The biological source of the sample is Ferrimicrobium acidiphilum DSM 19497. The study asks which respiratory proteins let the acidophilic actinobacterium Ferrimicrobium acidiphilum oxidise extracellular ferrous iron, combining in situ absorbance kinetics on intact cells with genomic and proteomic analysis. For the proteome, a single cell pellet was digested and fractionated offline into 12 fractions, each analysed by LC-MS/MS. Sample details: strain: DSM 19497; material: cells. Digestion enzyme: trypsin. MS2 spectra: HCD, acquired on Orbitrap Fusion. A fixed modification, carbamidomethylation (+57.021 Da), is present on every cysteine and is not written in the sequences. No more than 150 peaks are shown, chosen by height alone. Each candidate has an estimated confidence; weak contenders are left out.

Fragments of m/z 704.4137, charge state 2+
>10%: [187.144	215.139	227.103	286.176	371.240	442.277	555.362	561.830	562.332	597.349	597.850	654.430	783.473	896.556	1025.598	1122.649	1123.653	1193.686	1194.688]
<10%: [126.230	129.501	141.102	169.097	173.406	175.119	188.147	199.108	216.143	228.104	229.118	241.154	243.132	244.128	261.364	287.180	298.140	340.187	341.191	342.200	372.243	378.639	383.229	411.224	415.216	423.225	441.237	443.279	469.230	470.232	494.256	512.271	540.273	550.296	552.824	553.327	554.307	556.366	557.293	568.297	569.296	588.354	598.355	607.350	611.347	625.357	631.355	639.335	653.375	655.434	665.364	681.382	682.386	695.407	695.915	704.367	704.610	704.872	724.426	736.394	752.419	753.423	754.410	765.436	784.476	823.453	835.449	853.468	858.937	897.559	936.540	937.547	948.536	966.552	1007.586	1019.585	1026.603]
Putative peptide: TLAPELEVLAPVR, 99%
Chemical formula: C64H110N16O19 | Theoretical neutral mass: 1406.8133 Da | Error: -0.3 ppm | Species: Ferrimicrobium acidiphilum | Measured neutral mass: 1406.813 Da | Order not fixed by the main ion series: T1-L2, P11-V12
Peak annotations: 141.10 [AP-28 internal] | 169.10 [AP internal] | 175.12 [y1] | 187.14 [a2] | 188.15 [a2 isotope] | 199.11 [PE-28 internal] | 215.14 [b2] | 216.14 [b2 isotope] | 227.10 [PE internal] | 228.10 [PE internal isotope] | 229.12 [EV internal] | 243.13 [EL internal] | 286.18 [b3] | 287.18 [b3 isotope] | 298.14 [APE internal] | 340.19 [PEL internal] | 341.19 [PEL internal isotope] | 342.20 [LEV internal] | 371.24 [y3] | 372.24 [y3 isotope] | 383.23 [b4] | 411.22 [LAPE internal] | 442.28 [y4] | 443.28 [y4 isotope] | 469.23 [PELE internal] | 470.23 [PELE internal isotope] | 494.26 [b5-18] | 512.27 [b5] | 552.82 [y10-18^2+] | 553.33 [y10-18^2+ isotope] | 555.36 [y5] | 556.37 [y5 isotope] | 561.83 [y10^2+] | 562.33 [y10^2+ isotope] | 568.30 [PELEV internal] | 569.30 [PELEV internal isotope] | 597.35 [y11^2+] | 597.85 [y11^2+ isotope] | 598.36 [y11^2+ 2nd isotope] | 607.35 [b6-18] | 625.36 [b6] | 654.43 [y6] | 655.43 [y6 isotope] | 681.38 [PELEVL internal] | 682.39 [PELEVL internal isotope] | 695.41 [precursor-18^2+] | 695.92 [precursor-18^2+ isotope] | 736.39 [b7-18] | 783.47 [y7] | 784.48 [y7 isotope] | 835.45 [b8-18] | 853.47 [b8] | 896.56 [y8] | 897.56 [y8 isotope] | 948.54 [b9-18] | 966.55 [b9] | 1007.59 [y9-18] | 1019.59 [b10-18] | 1025.60 [y9] | 1026.60 [y9 isotope] | 1122.65 [y10] | 1123.65 [y10 isotope] | 1193.69 [y11] | 1194.69 [y11 isotope]